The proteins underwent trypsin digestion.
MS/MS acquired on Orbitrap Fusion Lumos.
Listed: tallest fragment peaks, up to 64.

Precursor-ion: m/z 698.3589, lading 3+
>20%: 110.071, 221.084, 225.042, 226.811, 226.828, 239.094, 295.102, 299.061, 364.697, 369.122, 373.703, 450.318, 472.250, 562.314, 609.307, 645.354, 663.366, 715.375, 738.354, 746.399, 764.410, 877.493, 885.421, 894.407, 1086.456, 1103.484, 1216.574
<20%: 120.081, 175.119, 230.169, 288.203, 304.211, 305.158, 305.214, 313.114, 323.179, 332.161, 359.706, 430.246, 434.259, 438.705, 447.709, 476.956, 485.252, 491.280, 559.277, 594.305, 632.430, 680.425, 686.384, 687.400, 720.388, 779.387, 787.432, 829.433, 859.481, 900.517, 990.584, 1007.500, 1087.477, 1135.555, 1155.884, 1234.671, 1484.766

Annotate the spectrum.
175.12 -> y1, 472.25 -> y4, 609.31 -> y5, 305.16 -> y5++, 738.35 -> y6, 885.42 -> y7, 1103.48 -> y8, 1216.57 -> y9, 434.26 -> b1, 491.28 -> b2, 562.31 -> b3, 663.37 -> b4, 764.41 -> b5, 877.49 -> b6, 990.58 -> b7, 1484.77 -> b10, 1086.46 -> y8-NH3, 645.35 -> b4-H2O, 746.40 -> b5-H2O, 859.48 -> b6-H2O, 332.16 -> int(LW[Dioxidation]), 110.07 -> H immonium, 120.08 -> F immonium, 305.21 -> cleaved tag

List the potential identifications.
[TMTpro]-EGATTLLW[Dioxidation]FEHPAER
Conf.: fairly high, 90%